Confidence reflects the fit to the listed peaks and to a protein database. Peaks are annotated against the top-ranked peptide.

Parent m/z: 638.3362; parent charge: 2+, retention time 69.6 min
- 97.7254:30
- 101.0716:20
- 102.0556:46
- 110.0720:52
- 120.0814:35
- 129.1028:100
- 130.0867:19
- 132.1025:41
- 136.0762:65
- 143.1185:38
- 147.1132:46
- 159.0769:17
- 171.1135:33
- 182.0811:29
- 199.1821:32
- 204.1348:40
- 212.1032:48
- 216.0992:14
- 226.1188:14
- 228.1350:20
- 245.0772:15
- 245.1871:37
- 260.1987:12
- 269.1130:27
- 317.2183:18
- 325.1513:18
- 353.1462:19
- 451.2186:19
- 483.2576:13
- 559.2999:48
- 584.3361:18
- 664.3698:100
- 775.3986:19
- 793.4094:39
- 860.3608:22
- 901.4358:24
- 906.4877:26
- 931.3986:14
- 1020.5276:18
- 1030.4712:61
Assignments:
  147.1132 y1 +K
  204.1348 y2 +G
  317.2183 y3 +I
  664.3698 y6 +PSY
  793.4094 y7 +E
  906.4877 y8 +L
  559.2999 y10^2 +PN
  159.0769 b2 +TG
  483.2576 b5 +PNL
  129.1028 y1-H2O
  130.0867 y1-NH3
  775.3986 y7-H2O
  353.1462 b4-NH3
  228.1350 a3
  102.0556 E immonium
  136.0762 Y immonium
Leading candidate: TGPNLEPSYIGK, near certain
PTMs: none | Theoretical neutral mass: 1274.6507 Da | Error: +5.6 ppm | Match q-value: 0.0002 | Protein match: Ubiquitin carboxyl-terminal hydrolase (NEMVEDRAFT_v1g207805, A7S704) | Organism: Nematostella vectensis | Order taken from the database: T1-G2, P3-N4, P7-Y9

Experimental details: Taxon: Nematostella vectensis. Sample details: material: whole polyps (3 females pooled); strain: North Carolina population; treatment: control (20 °C, normal conditions). Cleaved with trypsin. The spectra come from Q Exactive, and fragmentation was by HCD.